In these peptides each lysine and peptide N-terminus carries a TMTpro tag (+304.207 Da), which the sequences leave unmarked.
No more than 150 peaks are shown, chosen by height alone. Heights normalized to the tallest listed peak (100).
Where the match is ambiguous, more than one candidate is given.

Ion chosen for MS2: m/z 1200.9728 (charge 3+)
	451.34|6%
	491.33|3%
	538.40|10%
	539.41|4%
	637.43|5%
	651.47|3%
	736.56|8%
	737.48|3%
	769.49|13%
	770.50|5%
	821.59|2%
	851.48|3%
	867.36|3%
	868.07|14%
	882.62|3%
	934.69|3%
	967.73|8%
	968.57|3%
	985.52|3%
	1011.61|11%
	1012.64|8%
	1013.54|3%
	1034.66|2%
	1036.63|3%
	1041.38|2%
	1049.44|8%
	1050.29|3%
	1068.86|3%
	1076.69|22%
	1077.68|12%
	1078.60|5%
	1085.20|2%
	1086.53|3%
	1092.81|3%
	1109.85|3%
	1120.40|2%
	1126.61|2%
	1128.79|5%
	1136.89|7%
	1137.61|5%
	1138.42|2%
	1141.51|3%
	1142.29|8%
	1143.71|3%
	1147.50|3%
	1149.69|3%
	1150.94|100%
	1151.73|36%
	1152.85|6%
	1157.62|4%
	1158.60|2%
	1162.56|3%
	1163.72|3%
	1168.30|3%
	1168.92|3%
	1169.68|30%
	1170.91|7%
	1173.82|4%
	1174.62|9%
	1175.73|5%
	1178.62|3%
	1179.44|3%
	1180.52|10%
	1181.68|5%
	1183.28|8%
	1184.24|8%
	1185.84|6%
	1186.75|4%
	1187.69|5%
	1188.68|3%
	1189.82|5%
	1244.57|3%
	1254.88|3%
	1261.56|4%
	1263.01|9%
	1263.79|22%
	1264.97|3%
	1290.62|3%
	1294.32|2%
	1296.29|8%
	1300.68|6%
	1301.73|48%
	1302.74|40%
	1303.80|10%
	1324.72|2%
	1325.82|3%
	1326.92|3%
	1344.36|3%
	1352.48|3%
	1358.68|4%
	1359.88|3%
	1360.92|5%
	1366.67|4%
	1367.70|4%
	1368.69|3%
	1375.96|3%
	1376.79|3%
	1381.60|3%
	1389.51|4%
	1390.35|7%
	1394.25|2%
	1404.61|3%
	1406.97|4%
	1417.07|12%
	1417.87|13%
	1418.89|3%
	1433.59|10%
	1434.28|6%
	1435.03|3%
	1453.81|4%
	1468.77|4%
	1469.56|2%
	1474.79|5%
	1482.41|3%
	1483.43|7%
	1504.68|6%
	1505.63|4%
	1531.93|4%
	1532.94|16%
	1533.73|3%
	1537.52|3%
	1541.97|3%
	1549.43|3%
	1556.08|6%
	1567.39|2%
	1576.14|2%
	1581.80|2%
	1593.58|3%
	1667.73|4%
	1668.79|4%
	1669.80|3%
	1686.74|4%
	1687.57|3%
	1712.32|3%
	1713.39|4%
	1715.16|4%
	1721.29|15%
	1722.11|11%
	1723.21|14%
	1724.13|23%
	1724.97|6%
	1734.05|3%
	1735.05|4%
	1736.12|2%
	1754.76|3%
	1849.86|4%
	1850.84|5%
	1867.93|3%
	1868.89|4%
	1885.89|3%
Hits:
  WYDLEYSNEYSLKPQPQDVVSK, probability 0.99
Intensity explained: 39%
Cleavages seen: 16 of 21
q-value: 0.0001
Species: Homo sapiens
Precursor neutral mass: 3599.897 Da
Stretches of unproven order: Y2-D3, L4-E5, N8-E9, P14-Q15, P16-Q17
Explained peaks:
451.34 → y1
538.40 → y2
637.43 → y3
736.56 → y4
851.48 → y5
1076.69 → y7
1301.73 → y9
1734.05 → y10
1049.44 → y13²⁺
1417.07 → y19²⁺
491.33 → b1
769.49 → b3
1011.61 → b5
1174.62 → b6
1261.56 → b7
1504.68 → b9
1667.73 → b10
1754.76 → b11
1867.93 → b12
1150.94 → b13²⁺
1263.01 → b15²⁺
1433.59 → b18²⁺
1358.68 → b8-NH3
539.41 → y2 isotope
737.48 → y4 isotope
770.50 → b3 isotope
1012.64 → b5 isotope
1077.68 → y7 isotope
1175.73 → b6 isotope
1302.74 → y9 isotope
1505.63 → b9 isotope
1668.79 → b10 isotope
1735.05 → y10 isotope

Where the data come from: Taxon: Homo sapiens. Sample conditions: strain: HEK293T; material: cultured cells; extract: AHA-labelled newly synthesized proteins, streptavidin enrichment. The digesting enzyme was trypsin. Instrument and fragmentation method: Orbitrap Fusion Lumos, CID. Fragment masses are of low resolution, good to about 0.5 m/z.